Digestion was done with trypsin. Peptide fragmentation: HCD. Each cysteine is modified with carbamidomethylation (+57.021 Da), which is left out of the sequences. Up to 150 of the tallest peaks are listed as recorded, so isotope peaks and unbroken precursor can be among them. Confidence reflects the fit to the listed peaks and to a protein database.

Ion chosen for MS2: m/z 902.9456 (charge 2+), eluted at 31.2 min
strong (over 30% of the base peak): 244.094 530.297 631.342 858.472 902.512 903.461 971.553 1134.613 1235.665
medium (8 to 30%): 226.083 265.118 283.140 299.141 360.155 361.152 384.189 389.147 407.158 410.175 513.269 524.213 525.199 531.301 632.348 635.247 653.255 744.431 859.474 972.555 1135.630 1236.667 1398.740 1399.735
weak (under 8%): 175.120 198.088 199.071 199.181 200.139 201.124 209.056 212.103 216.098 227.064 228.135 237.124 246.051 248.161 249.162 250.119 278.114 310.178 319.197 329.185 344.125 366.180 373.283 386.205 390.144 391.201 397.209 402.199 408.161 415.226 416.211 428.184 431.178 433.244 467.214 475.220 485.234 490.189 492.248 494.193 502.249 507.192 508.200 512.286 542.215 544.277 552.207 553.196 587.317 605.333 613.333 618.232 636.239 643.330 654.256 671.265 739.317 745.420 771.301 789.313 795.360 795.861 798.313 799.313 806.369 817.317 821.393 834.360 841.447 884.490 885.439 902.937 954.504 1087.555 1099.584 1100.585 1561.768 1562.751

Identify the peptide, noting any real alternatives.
{"ENYYTYLNITPNATK": "confident"}

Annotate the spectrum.
200.139: internal LN-CO, 212.103: internal PN, 216.098: a2, 226.083: b2-H2O, 227.064: b2-NH3, 228.135: internal LN, 237.124: internal YT-CO, 244.094: b2, 248.161: y2, 250.119: internal NY-CO, 265.118: internal YT, 278.114: internal NY, 283.140: internal PNA, 319.197: y3, 329.185: internal NIT, 384.189: internal TPNA, 389.147: b3-H2O, 391.201: internal YLN, 407.158: b3, 408.161: b3 M+1, 410.175: internal YYT-H2O, 415.226: y4-H2O, 416.211: y4-NH3, 428.184: internal YYT, 433.244: y4, 492.248: internal TYLN, 512.286: y5-H2O, 513.269: y5-NH3, 530.297: y5, 531.301: y5 M+1, 552.207: b4-H2O, 553.196: b4-NH3, 613.333: y6-H2O, 631.342: y6, 632.348: y6 M+1, 653.255: b5-H2O, 654.256: b5-H2O M+1, 671.265: b5, 744.431: y7, 817.317: b6-NH3, 841.447: y8-NH3, 858.472: y8, 859.474: y8 M+1, 971.553: y9, 972.555: y9 M+1, 1134.613: y10, 1235.665: y11, 1236.667: y11 M+1, 1398.740: y12, 1399.735: y12 M+1, 1561.768: y13